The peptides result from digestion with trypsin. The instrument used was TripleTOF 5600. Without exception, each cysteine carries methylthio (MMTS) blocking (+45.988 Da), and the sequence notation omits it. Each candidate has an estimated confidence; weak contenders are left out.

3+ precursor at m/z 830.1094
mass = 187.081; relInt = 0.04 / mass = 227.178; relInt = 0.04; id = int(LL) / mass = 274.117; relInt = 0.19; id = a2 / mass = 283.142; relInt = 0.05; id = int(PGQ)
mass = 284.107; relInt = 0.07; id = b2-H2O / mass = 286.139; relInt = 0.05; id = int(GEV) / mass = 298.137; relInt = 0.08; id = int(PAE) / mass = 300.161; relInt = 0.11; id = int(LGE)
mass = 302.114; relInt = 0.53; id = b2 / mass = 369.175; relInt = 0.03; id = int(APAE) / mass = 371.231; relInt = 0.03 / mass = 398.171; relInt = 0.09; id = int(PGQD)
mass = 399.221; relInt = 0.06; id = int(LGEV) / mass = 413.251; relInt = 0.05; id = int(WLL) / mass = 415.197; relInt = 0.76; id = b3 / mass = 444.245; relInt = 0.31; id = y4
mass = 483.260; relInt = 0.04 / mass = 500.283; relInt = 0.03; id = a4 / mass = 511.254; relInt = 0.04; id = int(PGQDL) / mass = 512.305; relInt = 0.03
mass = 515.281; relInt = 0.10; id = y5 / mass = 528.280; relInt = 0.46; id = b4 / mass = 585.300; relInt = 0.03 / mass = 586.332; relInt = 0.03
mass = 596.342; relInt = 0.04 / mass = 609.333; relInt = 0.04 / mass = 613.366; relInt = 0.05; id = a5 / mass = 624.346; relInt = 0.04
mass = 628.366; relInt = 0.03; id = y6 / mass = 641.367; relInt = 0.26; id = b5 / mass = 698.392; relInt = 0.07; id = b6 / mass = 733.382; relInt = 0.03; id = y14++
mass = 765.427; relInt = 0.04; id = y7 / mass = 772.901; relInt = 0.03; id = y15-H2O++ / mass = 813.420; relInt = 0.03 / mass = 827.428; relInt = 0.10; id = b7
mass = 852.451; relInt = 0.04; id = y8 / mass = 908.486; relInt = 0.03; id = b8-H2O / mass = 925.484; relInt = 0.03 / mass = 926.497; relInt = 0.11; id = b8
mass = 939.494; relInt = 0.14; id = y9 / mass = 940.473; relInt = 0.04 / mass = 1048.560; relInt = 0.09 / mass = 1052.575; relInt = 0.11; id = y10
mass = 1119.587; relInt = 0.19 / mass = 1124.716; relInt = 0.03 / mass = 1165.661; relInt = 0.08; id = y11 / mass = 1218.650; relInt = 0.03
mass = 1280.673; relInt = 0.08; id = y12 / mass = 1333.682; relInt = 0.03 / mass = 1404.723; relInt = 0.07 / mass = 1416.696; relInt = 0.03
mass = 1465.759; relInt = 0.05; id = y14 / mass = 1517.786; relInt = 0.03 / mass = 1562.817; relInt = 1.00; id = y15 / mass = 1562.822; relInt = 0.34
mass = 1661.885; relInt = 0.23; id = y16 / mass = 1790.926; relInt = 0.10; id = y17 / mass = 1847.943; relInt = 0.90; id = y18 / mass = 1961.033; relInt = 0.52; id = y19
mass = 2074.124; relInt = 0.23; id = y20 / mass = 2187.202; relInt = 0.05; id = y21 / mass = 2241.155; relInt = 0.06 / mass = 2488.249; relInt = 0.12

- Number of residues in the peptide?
  23 amino acid residues.

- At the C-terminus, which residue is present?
  Lysine, K.

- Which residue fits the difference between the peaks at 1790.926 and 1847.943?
  The two peaks differ by 57.017; this matches glycine (G), residue mass 57.021.

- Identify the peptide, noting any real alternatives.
  DWLLLGEVPGQDLLSSHLAPAEK
ID confidence: 0.99
Also possible: none

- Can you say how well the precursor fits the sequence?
  Calculation gives m/z 830.1076, hence an error of +2.2 ppm.

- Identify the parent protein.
  Neomycin phosphotranferase (Tb427.BES129.1, B3GVE8), residues 90 to 112.